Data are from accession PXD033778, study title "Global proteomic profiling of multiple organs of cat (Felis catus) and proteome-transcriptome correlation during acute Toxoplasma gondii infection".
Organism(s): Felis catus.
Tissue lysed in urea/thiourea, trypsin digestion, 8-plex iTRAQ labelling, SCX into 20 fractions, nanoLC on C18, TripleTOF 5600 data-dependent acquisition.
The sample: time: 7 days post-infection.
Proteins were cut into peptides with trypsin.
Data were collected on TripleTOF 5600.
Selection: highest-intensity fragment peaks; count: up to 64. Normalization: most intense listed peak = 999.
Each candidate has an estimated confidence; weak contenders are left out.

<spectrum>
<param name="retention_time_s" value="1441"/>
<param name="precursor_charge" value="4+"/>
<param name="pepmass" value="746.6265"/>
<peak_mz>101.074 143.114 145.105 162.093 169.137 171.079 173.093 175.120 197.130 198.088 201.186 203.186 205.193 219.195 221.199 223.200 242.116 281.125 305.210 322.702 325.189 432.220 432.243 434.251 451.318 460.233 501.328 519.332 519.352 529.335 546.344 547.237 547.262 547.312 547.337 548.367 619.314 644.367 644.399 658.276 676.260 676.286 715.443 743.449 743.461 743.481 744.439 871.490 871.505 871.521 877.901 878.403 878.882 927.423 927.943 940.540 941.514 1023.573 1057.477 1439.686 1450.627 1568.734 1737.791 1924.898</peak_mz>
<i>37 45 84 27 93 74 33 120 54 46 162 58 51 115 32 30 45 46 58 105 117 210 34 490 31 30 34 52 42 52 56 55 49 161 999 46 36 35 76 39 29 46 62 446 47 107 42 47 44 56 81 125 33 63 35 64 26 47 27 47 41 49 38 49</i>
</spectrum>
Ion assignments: 175.120 y1; 432.220 y3; 547.237 y4; 676.286 y5; 619.314 y7++; 1439.686 y9; 1568.734 y10; 877.901 y12++; 927.423 y13++; 1924.898 y14; 434.251 b1; 547.337 b2; 644.399 b3; 743.461 b4; 871.521 b5; 658.276 y5-H2O; 1737.791 y12-NH3; 529.335 b2-H2O; 940.540 b6-H2O; 941.514 b6-NH3; 519.352 a2; 173.093 int. TA; 197.130 int. PV; 325.189 int. PVQ; 305.210 tag ion; 878.403 y12++ isotope
Best match: (+304.21)-ELPVQSTAVGEESDEK(+304.21)EDQER
Assignment confidence: 99%
Modified residues: an iTRAQ 8-plex tag on the N-terminus and an iTRAQ 8-plex tag on K16; Chemical formula: C110[13C]14H203N33[15N]2O49; Matched intensity: 55%; Cleavages seen: 15 of 20; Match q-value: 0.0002; Taxon: Felis catus; Measured neutral mass: 2982.477 Da